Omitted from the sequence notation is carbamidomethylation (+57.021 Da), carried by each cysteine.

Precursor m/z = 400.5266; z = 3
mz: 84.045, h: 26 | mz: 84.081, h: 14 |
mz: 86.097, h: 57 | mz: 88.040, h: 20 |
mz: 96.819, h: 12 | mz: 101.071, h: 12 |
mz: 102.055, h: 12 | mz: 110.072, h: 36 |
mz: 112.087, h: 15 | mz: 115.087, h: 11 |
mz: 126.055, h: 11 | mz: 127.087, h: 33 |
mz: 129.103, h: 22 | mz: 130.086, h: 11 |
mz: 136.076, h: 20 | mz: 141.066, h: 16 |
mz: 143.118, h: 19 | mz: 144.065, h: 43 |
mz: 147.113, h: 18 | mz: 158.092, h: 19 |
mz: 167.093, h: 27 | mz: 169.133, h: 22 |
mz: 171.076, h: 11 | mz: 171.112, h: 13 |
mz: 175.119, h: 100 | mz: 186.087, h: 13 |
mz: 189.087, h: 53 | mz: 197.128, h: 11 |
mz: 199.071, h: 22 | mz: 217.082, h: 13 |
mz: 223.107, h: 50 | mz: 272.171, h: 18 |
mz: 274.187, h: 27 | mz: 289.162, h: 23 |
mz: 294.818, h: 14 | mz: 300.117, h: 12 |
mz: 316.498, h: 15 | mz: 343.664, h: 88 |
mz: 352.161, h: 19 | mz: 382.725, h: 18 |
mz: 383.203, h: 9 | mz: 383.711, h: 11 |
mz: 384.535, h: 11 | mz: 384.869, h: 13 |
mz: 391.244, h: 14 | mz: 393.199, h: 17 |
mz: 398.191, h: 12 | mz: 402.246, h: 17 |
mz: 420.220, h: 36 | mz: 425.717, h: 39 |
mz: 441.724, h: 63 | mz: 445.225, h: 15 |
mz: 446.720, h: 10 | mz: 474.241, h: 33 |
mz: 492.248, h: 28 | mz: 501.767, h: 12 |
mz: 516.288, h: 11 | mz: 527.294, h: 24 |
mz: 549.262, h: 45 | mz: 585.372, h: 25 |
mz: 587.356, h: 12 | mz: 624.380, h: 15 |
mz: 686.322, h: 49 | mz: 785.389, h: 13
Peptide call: DTTPVHESASR
Reliability: firm, 99%
PTMs: none | Chemical formula: C48H78N16O20 | Error: +0.1 ppm | Intensity explained: 47% | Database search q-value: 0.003 | Neutral mass: 1198.558 Da | Residues the ladder does not order: D1-T2, S8-S10
Fragment annotation: 84.045 is imm(E-H2O), 88.040 is a1+, 102.055 is imm(E), 110.072 is imm(H), 112.087 is imm(R-NH3), 158.092 is y1-NH3+, 169.133 is internal PV-CO, 175.119 is y1+, 189.087 is a2+, 197.128 is internal PV, 199.071 is b2-H2O+, 217.082 is b2+, 294.818 is y8+++, 300.117 is b3-H2O+, 343.664 is y6++, 393.199 is y7++, 420.220 is y4+, 441.724 is y8++, 492.248 is y9++, 549.262 is y5+, 686.322 is y6+, 785.389 is y7+

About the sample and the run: Proteins were cut into peptides with trypsin. Instrument = Q Exactive; fragmentation = HCD.